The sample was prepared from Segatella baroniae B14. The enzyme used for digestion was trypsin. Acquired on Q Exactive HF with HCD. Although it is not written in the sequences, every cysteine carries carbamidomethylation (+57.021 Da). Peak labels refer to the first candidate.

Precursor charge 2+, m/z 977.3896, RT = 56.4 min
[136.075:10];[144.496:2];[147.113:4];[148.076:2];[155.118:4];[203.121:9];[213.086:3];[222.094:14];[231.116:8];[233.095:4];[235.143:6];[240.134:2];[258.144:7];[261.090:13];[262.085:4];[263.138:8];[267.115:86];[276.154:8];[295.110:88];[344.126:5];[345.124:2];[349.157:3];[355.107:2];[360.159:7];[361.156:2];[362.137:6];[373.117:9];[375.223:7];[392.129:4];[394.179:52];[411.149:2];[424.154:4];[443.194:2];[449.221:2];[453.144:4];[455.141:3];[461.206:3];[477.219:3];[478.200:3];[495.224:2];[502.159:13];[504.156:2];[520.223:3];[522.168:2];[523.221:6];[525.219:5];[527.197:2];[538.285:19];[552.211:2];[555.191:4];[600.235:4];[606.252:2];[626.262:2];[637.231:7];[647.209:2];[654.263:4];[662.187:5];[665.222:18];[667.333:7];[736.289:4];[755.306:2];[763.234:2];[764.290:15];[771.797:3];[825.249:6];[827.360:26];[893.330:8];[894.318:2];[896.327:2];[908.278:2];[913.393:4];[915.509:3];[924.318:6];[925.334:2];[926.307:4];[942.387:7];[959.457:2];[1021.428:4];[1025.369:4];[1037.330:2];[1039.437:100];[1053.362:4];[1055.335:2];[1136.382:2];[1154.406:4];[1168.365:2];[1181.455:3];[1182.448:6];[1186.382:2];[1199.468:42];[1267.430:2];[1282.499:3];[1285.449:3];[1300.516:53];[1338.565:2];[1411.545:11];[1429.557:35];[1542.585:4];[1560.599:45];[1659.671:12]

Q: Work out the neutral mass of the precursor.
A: Mass (neutral) 1952.765 Da, computed as (m/z − 1.00728) × 2.

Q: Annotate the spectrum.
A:
147.113 → y(1) +K
276.154 → y(2) +E
375.223 → y(3) +V
538.285 → y(4) +Y
667.333 → y(5) +E
827.360 → y(6) +C
942.387 → y(7) +D
1039.437 → y(8) +P
520.223 → y(8)^2
1199.468 → y(9) +C
600.235 → y(9)^2
1300.516 → y(10) +T
1429.557 → y(11) +E
1560.599 → y(12) +M
1659.671 → y(13) +V
295.110 → b(2) +MY
394.179 → b(3) +V
525.219 → b(4) +M
654.263 → b(5) +E
755.306 → b(6) +T
258.144 → y(2)-18
1021.428 → y(8)-18
1181.455 → y(9)-18
1182.448 → y(9)-17
1282.499 → y(10)-18
1411.545 → y(11)-18
1542.585 → y(12)-18
771.797 → y(12)-18^2
267.115 → a(2)
203.121 → internal VM-28
213.086 → internal PD
231.116 → internal VM
233.095 → internal ME-28
235.143 → internal YV-28
261.090 → internal ME
262.085 → internal TC
263.138 → internal YV
344.126 → internal MET-18
360.159 → internal VME
362.137 → internal MET
373.117 → internal CPD
453.144 → internal CEY
461.206 → internal VMET
502.159 → internal PDCE
522.168 → internal METC
523.221 → internal YVME
552.211 → internal CEYV
665.222 → internal PDCEY
764.290 → internal PDCEYV
136.075 → Y immonium

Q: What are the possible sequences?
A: MYVMETCPDCEYVEK
Chance of being right: 99%